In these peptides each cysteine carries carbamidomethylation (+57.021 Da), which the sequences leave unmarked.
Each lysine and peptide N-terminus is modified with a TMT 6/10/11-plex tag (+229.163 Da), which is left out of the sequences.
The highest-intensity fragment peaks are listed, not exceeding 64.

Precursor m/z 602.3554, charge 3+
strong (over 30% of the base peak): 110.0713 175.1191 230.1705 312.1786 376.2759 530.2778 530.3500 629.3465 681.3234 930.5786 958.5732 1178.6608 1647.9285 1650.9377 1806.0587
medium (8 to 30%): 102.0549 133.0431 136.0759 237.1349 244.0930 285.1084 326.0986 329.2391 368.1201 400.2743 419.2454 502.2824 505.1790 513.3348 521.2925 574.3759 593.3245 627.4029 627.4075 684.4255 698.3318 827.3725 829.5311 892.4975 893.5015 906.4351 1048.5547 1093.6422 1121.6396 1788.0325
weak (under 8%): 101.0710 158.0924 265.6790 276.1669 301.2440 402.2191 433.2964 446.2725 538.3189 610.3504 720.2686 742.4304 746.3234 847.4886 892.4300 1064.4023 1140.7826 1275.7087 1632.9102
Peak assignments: immonium Q 101.0710, immonium E 102.0549, immonium Y 136.0759, tag ion 230.1705, y(3)²⁺ 265.6790, y(1) 376.2759, y(2) 433.2964, y(3) 530.3500, y(4) 627.4029, y(5) 684.4255, b(3) 829.5311, y(6) 847.4886, a(4) 930.5786, b(4) 958.5732, a(5) 1093.6422, b(5) 1121.6396, b(6) 1178.6608, b(7) 1275.7087
ID: KQNEYGPPGK (prob. 99%)
Elemental formula: C73[13C]12H136N17[15N]3O22
Calculated monoisotopic mass: 1804.0452 Da
Error: -0.4 ppm
Backbone bonds with an ion: 7 of 9
From protein: Calcium-activated chloride channel regulator 4 (CLCA4, Q14CN2)
Protein positions: 142-151
Species: Homo sapiens
Measured neutral mass: 1804.044 Da

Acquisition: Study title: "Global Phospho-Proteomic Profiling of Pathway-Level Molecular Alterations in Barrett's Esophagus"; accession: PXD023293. Biological source: Homo sapiens. Sample details: material: esophageal biopsy; multiplexed: Barrett's esophagus, paired adjacent normal and non-Barrett's control biopsies. Protein digestion was performed with trypsin. The instrument in this experiment was Q Exactive HF-X. Fragment m/z values are singly charged equivalents where a charge could be assigned, and as recorded otherwise.